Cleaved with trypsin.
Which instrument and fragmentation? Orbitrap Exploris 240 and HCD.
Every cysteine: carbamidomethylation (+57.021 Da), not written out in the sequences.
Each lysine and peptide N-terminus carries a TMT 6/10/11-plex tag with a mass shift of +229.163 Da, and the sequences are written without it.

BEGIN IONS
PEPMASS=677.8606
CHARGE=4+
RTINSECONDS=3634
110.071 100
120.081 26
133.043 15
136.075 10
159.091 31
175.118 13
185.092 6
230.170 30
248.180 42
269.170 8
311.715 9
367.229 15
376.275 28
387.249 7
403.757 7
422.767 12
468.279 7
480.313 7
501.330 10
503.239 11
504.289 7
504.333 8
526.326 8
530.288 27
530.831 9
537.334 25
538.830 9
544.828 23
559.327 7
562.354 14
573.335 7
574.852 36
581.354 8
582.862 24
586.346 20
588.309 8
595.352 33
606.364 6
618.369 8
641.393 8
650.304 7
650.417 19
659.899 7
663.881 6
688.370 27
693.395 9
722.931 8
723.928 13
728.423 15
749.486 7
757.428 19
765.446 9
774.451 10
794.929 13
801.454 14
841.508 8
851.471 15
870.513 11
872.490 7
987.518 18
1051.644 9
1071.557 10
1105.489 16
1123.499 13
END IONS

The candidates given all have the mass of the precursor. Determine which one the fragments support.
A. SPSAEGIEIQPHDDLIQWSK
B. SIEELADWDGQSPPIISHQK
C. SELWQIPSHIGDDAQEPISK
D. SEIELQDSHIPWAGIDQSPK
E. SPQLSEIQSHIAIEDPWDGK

B, sequence SIEELADWDGQSPPIISHQK.

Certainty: confident, 99%
Peak labels: 376.275 is y(1) | 504.333 is y(2) | 641.393 is y(3) | 728.423 is y(4) | 841.508 is y(5) | 1051.644 is y(7) | 526.326 is y(7)^2+ | 574.852 is y(8)^2+ | 618.369 is y(9)^2+ | 559.327 is b(3) | 688.370 is b(4) | 801.454 is b(5) | 872.490 is b(6) | 987.518 is b(7) | 110.071 is immonium H | 159.091 is immonium W | 230.170 is cleaved tag